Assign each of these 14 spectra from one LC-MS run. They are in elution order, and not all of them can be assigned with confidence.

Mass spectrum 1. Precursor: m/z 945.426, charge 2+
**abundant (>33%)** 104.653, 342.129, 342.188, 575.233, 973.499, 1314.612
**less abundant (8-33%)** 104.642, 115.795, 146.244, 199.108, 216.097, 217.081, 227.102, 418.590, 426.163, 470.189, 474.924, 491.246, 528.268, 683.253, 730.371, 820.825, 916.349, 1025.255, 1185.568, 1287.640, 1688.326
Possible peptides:
1. ANRPGPHSGVPDEPEDQS picked at isotope +1 [90%]
Marked peaks: 199.108 int. EP-28; 216.097 y2-18; 217.081 y2-17; 227.102 int. EP; 342.129 int. PDE; 342.188 b3; 470.189 int. PEDQ; 575.233 y5; 683.253 int. PDEPED; 730.371 b7; 916.349 y8; 973.499 b10; 1185.568 b12; 1314.612 b13

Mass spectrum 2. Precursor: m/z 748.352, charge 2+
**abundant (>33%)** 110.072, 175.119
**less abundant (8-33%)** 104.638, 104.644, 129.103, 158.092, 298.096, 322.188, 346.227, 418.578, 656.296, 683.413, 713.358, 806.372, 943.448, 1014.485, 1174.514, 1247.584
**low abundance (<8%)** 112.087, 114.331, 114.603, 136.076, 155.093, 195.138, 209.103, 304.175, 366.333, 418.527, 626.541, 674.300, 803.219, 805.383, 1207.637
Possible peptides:
1. LAHC[Carbamidomethyl]ATEAD[Dehydrated]GIAER [30%]
2. LAHC[Carbamidomethyl]ATEADGIAE[Dehydrated]R [5%]
Positional isomers that this scan does not fully resolve.
Marked peaks for the first candidate: 110.072 imm. H; 112.087 imm. R-17; 158.092 y1-17; 175.119 y1; 209.103 int. AH; 298.096 int. HC[Carbamidomethyl]; 304.175 b3-18; 322.188 b3; 656.296 y12(2+); 713.358 y7; 943.448 y9; 1014.485 y10; 1174.514 y11

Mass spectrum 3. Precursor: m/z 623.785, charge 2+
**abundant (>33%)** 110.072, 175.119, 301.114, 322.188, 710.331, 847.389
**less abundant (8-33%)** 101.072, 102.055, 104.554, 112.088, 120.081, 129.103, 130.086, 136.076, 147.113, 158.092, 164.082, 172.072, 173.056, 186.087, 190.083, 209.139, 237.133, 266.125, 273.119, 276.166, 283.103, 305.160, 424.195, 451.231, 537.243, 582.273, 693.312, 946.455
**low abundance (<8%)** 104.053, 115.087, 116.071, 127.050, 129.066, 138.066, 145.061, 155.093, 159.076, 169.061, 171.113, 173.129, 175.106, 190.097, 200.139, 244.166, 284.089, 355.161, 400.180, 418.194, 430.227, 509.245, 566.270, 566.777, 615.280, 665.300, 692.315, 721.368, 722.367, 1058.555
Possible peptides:
1. N[Deamidated]GQVHQMEFR [99%]
Marked peaks: 101.072 imm. Q; 102.055 imm. E; 104.053 imm. M; 110.072 imm. H; 112.088 imm. R-17; 120.081 imm. F; 145.061 a2; 158.092 y1-17; 173.056 b2; 175.119 y1; 186.087 int. GQ; 209.139 int. VH-28; 237.133 int. VH; 266.125 int. HQ; 273.119 a3; 283.103 b3-18; 284.089 b3-17; 301.114 b3; 305.160 y2-17; 322.188 y2; 400.180 b4; 424.195 y6(2+); 451.231 y3; 509.245 a5; 537.243 b5; 566.270 y9(2+); 582.273 y4; 615.280 parent-17(2+); 665.300 b6; 692.315 y5-18; 693.312 y5-17; 710.331 y5; 847.389 y6; 946.455 y7

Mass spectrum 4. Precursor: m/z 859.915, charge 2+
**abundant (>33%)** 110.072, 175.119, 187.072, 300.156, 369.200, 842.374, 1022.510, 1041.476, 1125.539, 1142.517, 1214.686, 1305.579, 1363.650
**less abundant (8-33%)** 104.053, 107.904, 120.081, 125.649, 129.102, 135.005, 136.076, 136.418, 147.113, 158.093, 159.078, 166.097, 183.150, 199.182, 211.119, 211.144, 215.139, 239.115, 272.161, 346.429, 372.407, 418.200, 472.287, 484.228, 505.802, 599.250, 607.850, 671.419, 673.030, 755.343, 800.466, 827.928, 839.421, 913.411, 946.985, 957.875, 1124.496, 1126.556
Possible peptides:
1. GEILYTGAASGVDDHGR picked at isotope +1 [99%]
Marked peaks: 110.072 imm. H; 136.076 imm. Y; 158.093 y1-17; 159.078 a2; 175.119 y1; 187.072 b2; 272.161 a3; 300.156 b3; 369.200 y3; 484.228 y4; 599.250 y5; 755.343 y7; 842.374 y8; 913.411 y9; 1041.476 y11; 1124.496 y12-18; 1142.517 y12; 1305.579 y13

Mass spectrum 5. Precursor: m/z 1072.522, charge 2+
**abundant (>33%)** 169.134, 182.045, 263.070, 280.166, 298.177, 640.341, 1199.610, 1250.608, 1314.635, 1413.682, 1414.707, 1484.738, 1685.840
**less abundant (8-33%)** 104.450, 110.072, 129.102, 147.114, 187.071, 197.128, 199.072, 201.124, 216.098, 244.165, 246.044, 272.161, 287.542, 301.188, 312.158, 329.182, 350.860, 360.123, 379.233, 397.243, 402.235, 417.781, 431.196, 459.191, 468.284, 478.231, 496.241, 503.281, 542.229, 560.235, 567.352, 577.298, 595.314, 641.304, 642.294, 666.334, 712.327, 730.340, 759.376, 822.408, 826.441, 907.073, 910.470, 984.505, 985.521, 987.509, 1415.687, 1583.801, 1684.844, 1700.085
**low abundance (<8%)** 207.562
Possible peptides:
1. DM[Oxidation]PVTVAVDSQGTSVHTTGPK picked at isotope +1 [99%]
Marked peaks: 110.072 imm. H; 129.102 y1-18; 147.114 y1; 169.134 int. PV-28; 197.128 int. PV; 199.072 b2-64; 201.124 int. VT; 216.098 int. SQ; 244.165 y2; 263.070 b2; 272.161 int. TVA; 280.166 int. PVT-18; 298.177 int. PVT; 301.188 y3; 360.123 b3; 397.243 int. PVTV; 402.235 y4; 431.196 a4; 459.191 b4; 468.284 int. PVTVA; 496.241 b5-64; 503.281 y5; 542.229 b5-18; 560.235 b5; 567.352 int. PVTVAV; 640.341 y6; 641.304 b6-18; 712.327 b7-18; 730.340 b7; 826.441 y8; 910.470 y9-17; 984.505 y10; 1199.610 y12; 1314.635 y13; 1413.682 y14; 1484.738 y15; 1583.801 y16; 1684.844 y17; 1685.840 y17 isotope

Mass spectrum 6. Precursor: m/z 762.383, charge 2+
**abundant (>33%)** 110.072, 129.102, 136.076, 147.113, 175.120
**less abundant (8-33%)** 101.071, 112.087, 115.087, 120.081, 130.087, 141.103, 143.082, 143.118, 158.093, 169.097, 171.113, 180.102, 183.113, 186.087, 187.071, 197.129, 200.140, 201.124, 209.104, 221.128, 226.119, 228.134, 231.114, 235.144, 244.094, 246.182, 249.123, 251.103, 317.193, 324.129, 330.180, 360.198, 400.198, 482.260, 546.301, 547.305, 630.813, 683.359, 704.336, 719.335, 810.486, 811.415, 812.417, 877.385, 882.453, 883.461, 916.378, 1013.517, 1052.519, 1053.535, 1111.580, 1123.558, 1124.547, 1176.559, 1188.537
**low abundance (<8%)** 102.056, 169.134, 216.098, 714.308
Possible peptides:
1. YVHADQYVSDVVK picked at isotope +1 [99%]
Marked peaks: 101.071 imm. Q; 110.072 imm. H; 129.102 y1-18; 130.087 y1-17; 136.076 imm. Y; 147.113 y1; 235.144 a2; 246.182 y2; 324.129 int. HAD; 400.198 b3; 547.305 y5; 630.813 y11(2+); 714.308 b6; 877.385 b7; 1052.519 y9; 1123.558 y10

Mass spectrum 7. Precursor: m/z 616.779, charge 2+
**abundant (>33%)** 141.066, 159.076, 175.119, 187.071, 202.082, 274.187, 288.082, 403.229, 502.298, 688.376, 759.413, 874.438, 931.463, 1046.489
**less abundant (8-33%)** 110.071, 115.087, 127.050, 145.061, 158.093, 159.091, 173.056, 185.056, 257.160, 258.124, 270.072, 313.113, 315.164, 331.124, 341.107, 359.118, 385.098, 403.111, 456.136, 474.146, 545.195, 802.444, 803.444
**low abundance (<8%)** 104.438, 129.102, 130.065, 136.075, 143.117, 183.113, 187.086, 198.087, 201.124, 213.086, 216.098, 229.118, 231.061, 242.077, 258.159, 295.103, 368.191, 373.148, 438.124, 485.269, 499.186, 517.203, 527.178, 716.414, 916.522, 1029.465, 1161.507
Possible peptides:
1. ADN[Deamidated]GDAWVEVR [99%]
Marked peaks: 145.061 int. N[Deamidated]G-28; 158.093 y1-17; 159.076 a2; 159.091 imm. W; 173.056 int. N[Deamidated]G; 175.119 y1; 187.071 b2; 201.124 int. VE-28; 229.118 int. VE; 231.061 int. DN[Deamidated]; 257.160 y2-17; 258.124 int. AW; 274.187 y2; 288.082 int. DN[Deamidated]G; 331.124 a4; 341.107 b4-18; 359.118 b4; 373.148 int. DAW; 403.111 int. DN[Deamidated]GD; 403.229 y3; 456.136 b5-18; 474.146 b5; 485.269 y4-17; 502.298 y4; 527.178 b6-18; 688.376 y5; 759.413 y6; 874.438 y7; 931.463 y8; 1029.465 y9-17; 1046.489 y9; 1161.507 y10

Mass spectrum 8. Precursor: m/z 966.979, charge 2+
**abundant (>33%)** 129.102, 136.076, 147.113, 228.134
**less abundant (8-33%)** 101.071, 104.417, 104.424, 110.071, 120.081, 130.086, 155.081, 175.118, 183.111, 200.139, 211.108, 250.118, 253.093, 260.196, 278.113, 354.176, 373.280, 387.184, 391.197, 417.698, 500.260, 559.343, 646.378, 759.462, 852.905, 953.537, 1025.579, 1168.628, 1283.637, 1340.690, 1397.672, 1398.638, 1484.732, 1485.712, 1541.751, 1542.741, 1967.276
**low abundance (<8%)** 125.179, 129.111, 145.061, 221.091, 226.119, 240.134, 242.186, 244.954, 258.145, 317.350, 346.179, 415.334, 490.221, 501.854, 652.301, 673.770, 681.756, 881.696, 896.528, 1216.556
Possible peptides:
1. LNYGSGGN[Deamidated]GSAGHLSGELLK picked at isotope +1 [90%]
Marked peaks: 110.071 imm. H; 129.102 y1-18; 130.086 y1-17; 136.076 imm. Y; 145.061 int. GS; 147.113 y1; 200.139 a2; 211.108 b2-17; 221.091 int. YG; 228.134 b2; 240.134 int. LSG-18; 242.186 y2-18; 250.118 int. NY-28; 258.145 int. LSG; 260.196 y2; 278.113 int. NY; 373.280 y3; 387.184 int. LSGE; 391.197 b3; 559.343 y5; 646.378 y6; 759.462 y7; 852.905 y18(2+); 896.528 y8; 953.537 y9; 1168.628 y12; 1340.690 y14; 1484.732 y16; 1541.751 y17; 1542.741 y17 isotope

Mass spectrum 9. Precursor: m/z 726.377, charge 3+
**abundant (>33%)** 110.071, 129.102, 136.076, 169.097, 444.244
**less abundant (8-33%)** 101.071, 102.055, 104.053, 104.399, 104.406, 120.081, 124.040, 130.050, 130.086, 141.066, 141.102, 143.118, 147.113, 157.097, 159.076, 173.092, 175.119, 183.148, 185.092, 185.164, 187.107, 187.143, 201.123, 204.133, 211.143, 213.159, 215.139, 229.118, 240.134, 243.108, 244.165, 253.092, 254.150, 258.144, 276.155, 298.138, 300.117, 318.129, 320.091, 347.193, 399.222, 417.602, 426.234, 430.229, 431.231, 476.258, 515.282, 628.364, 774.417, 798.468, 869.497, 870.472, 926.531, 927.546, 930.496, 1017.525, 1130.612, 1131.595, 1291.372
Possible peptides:
1. KVVGELTAAGMTM[Oxidation]NQIAPAEK picked at isotope +2 [65%]
2. KVVGELTAAGM[Oxidation]TMNQIAPAEK picked at isotope +2 [35%]
Positional isomers that this scan does not fully resolve.
Marked peaks for the first candidate: 101.071 imm. Q; 102.055 imm. E; 104.053 imm. M; 129.102 y1-18; 130.086 y1-17; 147.113 y1; 211.143 b2-17; 240.134 int. APA; 258.144 y5(2+); 276.155 y2; 298.138 int. PAE; 347.193 y3; 399.222 int. VGEL; 426.234 y4-18; 444.244 y4; 515.282 y5; 628.364 y6; 798.468 b8; 870.472 y8; 926.531 b10

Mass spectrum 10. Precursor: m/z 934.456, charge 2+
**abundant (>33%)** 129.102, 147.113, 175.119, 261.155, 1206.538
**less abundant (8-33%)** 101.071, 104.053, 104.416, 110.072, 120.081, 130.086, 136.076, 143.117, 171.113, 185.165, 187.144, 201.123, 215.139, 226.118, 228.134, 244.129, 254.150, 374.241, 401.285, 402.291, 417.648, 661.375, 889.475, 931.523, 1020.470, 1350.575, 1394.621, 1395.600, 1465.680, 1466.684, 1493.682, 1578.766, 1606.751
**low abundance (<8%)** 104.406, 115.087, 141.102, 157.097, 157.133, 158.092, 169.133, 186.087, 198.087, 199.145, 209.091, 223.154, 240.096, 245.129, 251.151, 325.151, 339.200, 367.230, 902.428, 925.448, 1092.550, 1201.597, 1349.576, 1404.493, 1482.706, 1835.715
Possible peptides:
1. IPTREEYMADMGVINK picked at isotope +1 [90%]
Marked peaks: 104.053 imm. M; 129.102 y1-18; 130.086 y1-17; 136.076 imm. Y; 147.113 y1; 244.129 y2-17; 261.155 y2; 374.241 y3; 661.375 y6; 925.448 parent-17(2+); 1020.470 b8; 1206.538 b10; 1394.621 b12; 1465.680 a13; 1466.684 a13 isotope; 1493.682 b13; 1578.766 a14; 1606.751 b14

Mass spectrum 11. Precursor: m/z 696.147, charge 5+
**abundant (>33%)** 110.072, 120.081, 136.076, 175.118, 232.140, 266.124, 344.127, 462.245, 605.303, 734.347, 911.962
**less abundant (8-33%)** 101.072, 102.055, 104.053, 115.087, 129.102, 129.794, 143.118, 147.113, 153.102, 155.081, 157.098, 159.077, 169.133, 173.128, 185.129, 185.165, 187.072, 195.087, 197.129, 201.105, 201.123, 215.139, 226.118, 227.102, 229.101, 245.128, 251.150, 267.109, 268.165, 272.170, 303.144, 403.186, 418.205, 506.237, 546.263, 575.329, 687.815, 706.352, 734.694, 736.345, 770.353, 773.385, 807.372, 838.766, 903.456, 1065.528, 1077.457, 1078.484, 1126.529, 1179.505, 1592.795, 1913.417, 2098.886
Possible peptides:
1. YRGEVEPMDPVAGHIPGALNRPNTENLQADGR picked at isotope +3 [90%]
Marked peaks: 101.072 imm. Q; 102.055 imm. E; 104.053 imm. M; 110.072 imm. H; 136.076 imm. Y; 155.081 int. PG; 159.077 int. GE-28; 169.133 int. PV-28; 175.118 y1; 185.129 int. AL; 187.072 int. GE; 195.087 int. GH; 197.129 int. PV; 201.105 int. PM-28; 226.118 int. PGA; 227.102 int. EP; 229.101 int. PM; 232.140 y2; 251.150 int. HI; 266.124 int. AGH; 268.165 int. PVA; 303.144 b2-17; 344.127 int. PMD; 418.205 y4; 462.245 int. PVAGH; 506.237 b4; 546.263 y5; 575.329 int. PVAGHI; 605.303 b5; 706.352 a6; 734.347 b6; 773.385 y7; 903.456 y17-17(2+); 911.962 y17(2+); 1065.528 y20(2+); 1077.457 b9

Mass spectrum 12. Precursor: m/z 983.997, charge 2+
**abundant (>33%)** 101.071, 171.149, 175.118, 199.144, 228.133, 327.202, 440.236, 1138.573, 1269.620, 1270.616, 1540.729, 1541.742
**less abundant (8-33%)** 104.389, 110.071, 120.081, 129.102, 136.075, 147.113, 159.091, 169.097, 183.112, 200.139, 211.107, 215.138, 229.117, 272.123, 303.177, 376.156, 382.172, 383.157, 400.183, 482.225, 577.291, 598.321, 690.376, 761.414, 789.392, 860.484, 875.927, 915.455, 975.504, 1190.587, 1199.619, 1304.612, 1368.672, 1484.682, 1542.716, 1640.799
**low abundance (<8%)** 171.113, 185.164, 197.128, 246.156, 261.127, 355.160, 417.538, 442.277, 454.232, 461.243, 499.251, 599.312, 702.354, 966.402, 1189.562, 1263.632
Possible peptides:
1. VVQVGDVMYDVALHHGAR picked at isotope +1 [99%]
Marked peaks: 101.071 imm. Q; 110.071 imm. H; 136.075 imm. Y; 171.113 int. VA; 171.149 a2; 175.118 y1; 199.144 b2; 200.139 int. VQ-28; 228.133 int. VQ; 246.156 y2; 272.123 int. VGD; 303.177 y3; 327.202 b3; 400.183 int. QVGD; 440.236 y4; 577.291 y5; 598.321 b6; 690.376 y6; 761.414 y7; 860.484 y8; 875.927 y16-17(2+); 975.504 y9; 1138.573 y10; 1269.620 y11; 1270.616 y11 isotope; 1368.672 y12; 1540.729 y14; 1541.742 y14 isotope

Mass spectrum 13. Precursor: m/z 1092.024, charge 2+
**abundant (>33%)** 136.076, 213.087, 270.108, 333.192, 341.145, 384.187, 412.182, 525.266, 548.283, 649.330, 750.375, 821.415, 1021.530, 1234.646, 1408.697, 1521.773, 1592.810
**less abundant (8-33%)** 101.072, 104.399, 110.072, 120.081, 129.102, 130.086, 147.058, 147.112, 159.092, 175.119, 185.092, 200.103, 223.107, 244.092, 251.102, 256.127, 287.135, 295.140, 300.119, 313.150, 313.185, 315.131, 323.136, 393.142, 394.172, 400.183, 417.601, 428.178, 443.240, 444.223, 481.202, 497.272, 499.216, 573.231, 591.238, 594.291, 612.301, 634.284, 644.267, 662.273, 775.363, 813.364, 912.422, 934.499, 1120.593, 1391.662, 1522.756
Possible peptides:
1. YSPDGAAIC[Propionamide]NVSIATTSQWK [90%]
Marked peaks: 101.072 imm. Q; 129.102 y1-18; 130.086 y1-17; 136.076 imm. Y; 147.112 y1; 159.092 imm. W; 185.092 int. SP; 200.103 int. GAA; 213.087 int. PD; 223.107 a2; 244.092 int. DGA; 251.102 b2; 270.108 int. PDG; 300.119 int. SPD; 313.185 int. GAAI; 315.131 int. DGAA; 333.192 y2; 341.145 int. PDGA; 412.182 int. PDGAA; 443.240 y3-18; 444.223 y3-17; 525.266 int. PDGAAI; 548.283 y4; 573.231 b6-18; 591.238 b6; 634.284 a7; 644.267 b7-18; 649.330 y5; 662.273 b7; 750.375 y6; 775.363 b8; 821.415 y7; 934.499 y8; 1021.530 y9; 1120.593 y10; 1234.646 y11; 1391.662 y12-17; 1408.697 y12; 1521.773 y13; 1592.810 y14

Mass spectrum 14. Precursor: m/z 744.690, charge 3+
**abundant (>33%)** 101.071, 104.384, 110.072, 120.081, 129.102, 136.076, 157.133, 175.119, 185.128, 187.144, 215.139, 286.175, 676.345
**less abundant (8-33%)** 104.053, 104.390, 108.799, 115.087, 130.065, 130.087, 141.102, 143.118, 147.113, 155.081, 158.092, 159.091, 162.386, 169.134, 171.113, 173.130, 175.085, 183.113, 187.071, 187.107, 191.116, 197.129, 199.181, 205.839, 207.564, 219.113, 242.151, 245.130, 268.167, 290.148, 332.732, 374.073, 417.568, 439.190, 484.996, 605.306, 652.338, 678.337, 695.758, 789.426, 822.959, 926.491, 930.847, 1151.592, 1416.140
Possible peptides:
1. TLAFASC[Carbamidomethyl]GN[Deamidated]GTPQHLAGEMLR [85%]
Marked peaks: 101.071 imm. Q; 104.053 imm. M; 110.072 imm. H; 120.081 imm. F; 157.133 int. LA-28; 158.092 y1-17; 175.119 y1; 185.128 int. LA; 187.071 int. GE; 187.144 a2; 191.116 int. AF-28; 197.129 b2-18; 215.139 b2; 219.113 int. AF; 242.151 int. LAG; 245.130 int. ML; 268.167 b3-18; 286.175 b3; 290.148 int. AFA; 605.306 y5; 676.345 y6; 789.426 y7; 926.491 y8; 1151.592 y10

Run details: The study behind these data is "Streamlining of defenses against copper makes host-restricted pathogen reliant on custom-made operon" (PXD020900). Sample source (organism): Bordetella bronchiseptica. Recorded for this sample: material: cells; medium: Stainer-Scholte medium. Digestion was done with trypsin. Run on Q Exactive.